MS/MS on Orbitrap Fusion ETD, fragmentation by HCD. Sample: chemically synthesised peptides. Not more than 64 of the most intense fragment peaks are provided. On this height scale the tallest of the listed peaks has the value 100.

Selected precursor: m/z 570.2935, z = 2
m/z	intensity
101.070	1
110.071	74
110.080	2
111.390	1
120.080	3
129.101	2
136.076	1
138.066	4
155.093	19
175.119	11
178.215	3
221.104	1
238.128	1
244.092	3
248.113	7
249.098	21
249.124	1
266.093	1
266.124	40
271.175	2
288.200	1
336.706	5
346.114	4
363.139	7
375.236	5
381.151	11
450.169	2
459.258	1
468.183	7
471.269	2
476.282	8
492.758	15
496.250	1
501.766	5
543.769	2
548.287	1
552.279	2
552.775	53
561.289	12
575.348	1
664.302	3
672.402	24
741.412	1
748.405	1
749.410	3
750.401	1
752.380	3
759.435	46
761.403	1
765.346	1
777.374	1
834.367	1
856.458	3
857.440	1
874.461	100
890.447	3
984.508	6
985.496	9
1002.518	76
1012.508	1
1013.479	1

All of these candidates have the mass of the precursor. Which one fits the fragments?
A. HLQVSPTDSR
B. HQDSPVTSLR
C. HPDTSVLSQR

B

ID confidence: near certain, 99%
Fragment ions:
* 175.119 = y(1)+
* 288.200 = y(2)+
* 375.236 = y(3)+
* 476.282 = y(4)+
* 575.348 = y(5)+
* 672.402 = y(6)+
* 336.706 = y(6)++
* 759.435 = y(7)+
* 874.461 = y(8)+
* 1002.518 = y(9)+
* 501.766 = y(9)++
* 266.124 = b(2)+
* 381.151 = b(3)+
* 468.183 = b(4)+
* 664.302 = b(6)+
* 765.346 = b(7)+
* 271.175 = y(2)-NH3+
* 459.258 = y(4)-NH3+
* 856.458 = y(8)-H2O+
* 857.440 = y(8)-NH3+
* 984.508 = y(9)-H2O+
* 985.496 = y(9)-NH3+
* 492.758 = y(9)-H2O++
* 248.113 = b(2)-H2O+
* 249.098 = b(2)-NH3+
* 363.139 = b(3)-H2O+
* 450.169 = b(4)-H2O+
* 834.367 = b(8)-H2O+
* 238.128 = a(2)+
* 561.289 = precursor-H2O++
* 244.092 = QD internal
* 101.070 = imm. Q
* 110.071 = imm. H